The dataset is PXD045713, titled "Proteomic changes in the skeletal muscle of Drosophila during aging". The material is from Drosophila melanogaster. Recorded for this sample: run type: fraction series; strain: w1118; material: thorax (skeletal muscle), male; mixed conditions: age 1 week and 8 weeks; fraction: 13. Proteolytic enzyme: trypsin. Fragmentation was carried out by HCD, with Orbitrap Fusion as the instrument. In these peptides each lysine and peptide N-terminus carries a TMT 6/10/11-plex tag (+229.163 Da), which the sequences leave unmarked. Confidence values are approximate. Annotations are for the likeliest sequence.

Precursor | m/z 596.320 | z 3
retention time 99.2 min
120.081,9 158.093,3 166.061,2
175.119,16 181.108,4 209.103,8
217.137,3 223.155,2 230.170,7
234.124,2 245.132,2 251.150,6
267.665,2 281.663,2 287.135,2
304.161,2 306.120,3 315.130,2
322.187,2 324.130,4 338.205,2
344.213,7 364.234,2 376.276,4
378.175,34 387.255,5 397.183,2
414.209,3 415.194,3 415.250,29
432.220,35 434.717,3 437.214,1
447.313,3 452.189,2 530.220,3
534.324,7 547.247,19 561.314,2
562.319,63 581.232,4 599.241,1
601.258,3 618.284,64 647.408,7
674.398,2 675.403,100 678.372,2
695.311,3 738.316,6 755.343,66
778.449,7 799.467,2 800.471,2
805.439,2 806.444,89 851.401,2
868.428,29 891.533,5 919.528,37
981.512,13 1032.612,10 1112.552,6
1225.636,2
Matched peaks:
120.081 imm(F)
158.093 y1-17
175.119 y1
181.108 internal HA-28
209.103 internal HA
217.137 internal LM-28
223.155 internal LH-28
230.170 intact tag
245.132 internal LM
251.150 internal LH
287.135 y2-17
304.161 y2
315.130 internal ADQ
322.187 internal LHA
324.130 internal HAD
344.213 b1
364.234 internal LLH
378.175 y6^2
387.255 a2
414.209 y3-18
415.194 y3-17
415.250 b2
432.220 y3
434.717 y7^2
437.214 internal LHAD
452.189 internal HADQ
530.220 y4-17
534.324 a3
547.247 y4
562.319 b3
601.258 y5-17
618.284 y5
647.408 a4
675.403 b4
678.372 b10^2
738.316 y6-17
755.343 y6
778.449 a5
806.444 b5
851.401 y7-17
868.428 y7
891.533 a6
919.528 b6
981.512 y8
1032.612 b7
1112.552 y9
1225.636 y10
Proposed peptides:
1) NAFLMLLHADQER (0.99)
Mods: only the fixed ones; Formula: C76[13C]4H128N21[15N]O22S; Matched intensity: 95%; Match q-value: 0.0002; Protein match: Coatomer subunit beta (betaCOP, P45437); Position in protein: 190-202; Protein's organism: Drosophila melanogaster; Stretches of unproven order: none